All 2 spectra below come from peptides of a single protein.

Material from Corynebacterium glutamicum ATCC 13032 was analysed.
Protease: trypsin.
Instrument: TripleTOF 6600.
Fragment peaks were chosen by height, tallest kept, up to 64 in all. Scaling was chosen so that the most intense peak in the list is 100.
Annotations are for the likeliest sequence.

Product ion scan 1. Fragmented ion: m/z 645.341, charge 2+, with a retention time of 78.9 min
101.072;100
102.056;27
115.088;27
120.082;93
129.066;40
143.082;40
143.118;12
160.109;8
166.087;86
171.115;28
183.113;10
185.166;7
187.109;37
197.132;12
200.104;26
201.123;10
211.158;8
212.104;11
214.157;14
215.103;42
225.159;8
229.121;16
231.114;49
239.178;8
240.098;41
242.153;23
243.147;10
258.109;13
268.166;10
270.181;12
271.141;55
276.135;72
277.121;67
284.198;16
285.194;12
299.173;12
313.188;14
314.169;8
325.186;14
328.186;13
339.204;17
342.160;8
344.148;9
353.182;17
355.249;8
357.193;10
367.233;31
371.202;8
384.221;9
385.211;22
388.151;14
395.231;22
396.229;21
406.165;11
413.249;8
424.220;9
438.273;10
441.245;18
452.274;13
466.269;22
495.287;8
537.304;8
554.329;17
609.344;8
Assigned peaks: 101.07: imm(Q) | 102.06: imm(E) | 115.09: a2 | 120.08: imm(F) | 143.08: b2 | 166.09: y1 | 243.15: a3 | 270.18: internal GLV | 271.14: b3 | 276.14: y2-H2O | 277.12: y2-NH3 | 284.20: internal LGL | 299.17: internal QLG | 313.19: internal AQL | 314.17: internal VDV | 328.19: internal LVD | 344.15: internal DVE | 384.22: b4 | 385.21: internal GLVD | 406.17: y3-NH3 | 413.25: a5 | 424.22: b5-NH3 | 441.25: b5 | 537.30: b6-NH3 | 554.33: b6
Putative peptide: AAQLGLVDVEQF, probability 0.99

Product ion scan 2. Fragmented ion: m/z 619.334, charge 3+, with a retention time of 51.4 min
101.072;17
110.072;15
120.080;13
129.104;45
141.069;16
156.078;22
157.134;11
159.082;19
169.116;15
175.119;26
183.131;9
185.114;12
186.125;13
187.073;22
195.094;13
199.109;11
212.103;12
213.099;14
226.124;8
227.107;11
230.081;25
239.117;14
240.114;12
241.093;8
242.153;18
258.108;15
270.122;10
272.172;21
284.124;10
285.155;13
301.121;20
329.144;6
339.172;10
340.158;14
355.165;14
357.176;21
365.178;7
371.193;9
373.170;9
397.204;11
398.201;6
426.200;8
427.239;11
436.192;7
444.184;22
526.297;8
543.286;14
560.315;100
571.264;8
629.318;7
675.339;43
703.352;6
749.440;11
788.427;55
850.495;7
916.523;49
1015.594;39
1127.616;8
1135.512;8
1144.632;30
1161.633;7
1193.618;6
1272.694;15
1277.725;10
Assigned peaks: 101.07: imm(Q) | 175.12: y1 | 187.07: b2 | 285.16: internal NVA | 329.14: internal DNV | 357.18: internal QEV | 371.19: internal LQE | 543.29: y5-NH3 | 560.32: y5 | 675.34: y6 | 788.43: y7 | 916.52: y8 | 1015.59: y9 | 1127.62: y10-NH3 | 1144.63: y10 | 1272.69: y11
Putative peptide: ADNVALQEVKIDGQTVR, probability 0.99

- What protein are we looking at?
  Large ribosomal subunit protein bL32 (rpmF, Q8NS11).

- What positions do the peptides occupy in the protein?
  ADNVALQEVKIDGQTVR (22-38), AAQLGLVDVEQF (46-57).

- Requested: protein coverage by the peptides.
  Coverage = 29/57 residues = 51%.